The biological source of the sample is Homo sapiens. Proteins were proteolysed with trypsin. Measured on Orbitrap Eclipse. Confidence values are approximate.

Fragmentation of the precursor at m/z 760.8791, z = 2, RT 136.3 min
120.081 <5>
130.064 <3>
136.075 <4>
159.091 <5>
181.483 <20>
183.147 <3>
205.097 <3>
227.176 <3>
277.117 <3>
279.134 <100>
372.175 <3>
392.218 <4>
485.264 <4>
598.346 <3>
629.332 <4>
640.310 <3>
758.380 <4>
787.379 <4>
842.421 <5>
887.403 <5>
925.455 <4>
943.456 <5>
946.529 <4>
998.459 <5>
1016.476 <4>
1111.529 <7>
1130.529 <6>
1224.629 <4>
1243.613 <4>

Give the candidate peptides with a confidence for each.
LLEELEDTWLPY [99%]

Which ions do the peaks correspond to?
279.134: y2, 392.218: y3, 227.176: b2, 485.264: b4, 598.346: b5, 842.421: b7, 943.456: b8, 925.455: b8-H2O, 1111.529: b9-H2O, 1224.629: b10-H2O, 372.175: LEE internal, 136.075: Y immonium, 159.091: W immonium

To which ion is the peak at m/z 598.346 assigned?
For m/z 598.346, the assignment is b5: the first 5 residues (LLEEL), charge 1+.

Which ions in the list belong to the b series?
b2, b4, b5, b7 and b8.

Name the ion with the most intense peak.
The m/z 279.134 peak is y2, meaning the last 2 residues (PY), charge 1+.

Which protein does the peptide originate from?
Alpha-ketoglutarate-dependent dioxygenase FTO (FTO, Q9C0B1), residues 19 to 30.